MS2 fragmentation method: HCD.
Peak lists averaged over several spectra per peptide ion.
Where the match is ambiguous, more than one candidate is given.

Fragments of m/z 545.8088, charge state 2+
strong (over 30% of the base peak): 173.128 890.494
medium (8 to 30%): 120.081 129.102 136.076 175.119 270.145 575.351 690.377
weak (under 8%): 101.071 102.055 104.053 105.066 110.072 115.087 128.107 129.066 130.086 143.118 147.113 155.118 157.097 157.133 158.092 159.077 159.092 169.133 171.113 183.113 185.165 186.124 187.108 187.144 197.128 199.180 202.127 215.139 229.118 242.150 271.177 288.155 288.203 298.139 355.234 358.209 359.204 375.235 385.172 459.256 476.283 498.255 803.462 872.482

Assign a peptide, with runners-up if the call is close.
SISIDVTSIR
Est. probability: 0.99
Could also be: nothing close

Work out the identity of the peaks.
y1 175.119
y2 288.203
y3 375.235
y4 476.283
y5 575.351
y6 690.377
y7 803.462
y8 890.494
b3 288.155
y1-NH3 158.092
y2-NH3 271.177
y3-NH3 358.209
y4-NH3 459.256
y8-H2O 872.482
b2-H2O 183.113
b3-H2O 270.145
b5-H2O 498.255
a2 173.128
internal ID 229.118

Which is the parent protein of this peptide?
Mechanosensing system component YbdG (ybdG, P0AAT4), residues 266 to 275.

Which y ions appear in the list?
y1, y2, y3, y4, y5, y6, y7 and y8.

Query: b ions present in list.
b3.